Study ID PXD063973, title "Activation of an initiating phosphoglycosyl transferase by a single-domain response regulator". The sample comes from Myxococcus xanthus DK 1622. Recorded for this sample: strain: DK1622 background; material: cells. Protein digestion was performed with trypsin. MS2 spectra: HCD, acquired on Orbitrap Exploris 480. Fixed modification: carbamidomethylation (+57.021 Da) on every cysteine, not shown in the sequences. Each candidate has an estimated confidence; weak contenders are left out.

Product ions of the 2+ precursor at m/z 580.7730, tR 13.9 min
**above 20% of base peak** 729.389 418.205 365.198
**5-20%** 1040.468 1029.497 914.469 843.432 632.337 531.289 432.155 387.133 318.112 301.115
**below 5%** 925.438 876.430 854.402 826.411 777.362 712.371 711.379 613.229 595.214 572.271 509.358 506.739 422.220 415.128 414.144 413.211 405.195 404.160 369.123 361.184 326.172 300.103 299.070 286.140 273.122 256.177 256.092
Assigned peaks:
* 361.184 = y3
* 418.205 = y4
* 531.289 = y5
* 632.337 = y6
* 729.389 = y7
* 365.198 = y7^2
* 843.432 = y8
* 422.220 = y8^2
* 914.469 = y9
* 1029.497 = y10
* 318.112 = b3
* 432.155 = b4
* 711.379 = y7-H2O
* 826.411 = y8-NH3
* 413.211 = y8-H2O^2
* 506.739 = y10-NH3^2
* 300.103 = b3-H2O
* 414.144 = b4-H2O
* 415.128 = b4-NH3
* 613.229 = b6-NH3
* 404.160 = a4
* 301.115 = int DAN
What it could be:
1. MDANPTLGEGR, probability 99%
Mods: none
Calculated monoisotopic mass: 1159.5292 Da
Precursor mass error: +2.0 ppm
Cleavages seen: 8 of 10
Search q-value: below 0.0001
Protein's organism: Myxococcus xanthus
Measured neutral mass: 1159.531 Da
Stretches of unproven order: E9-R11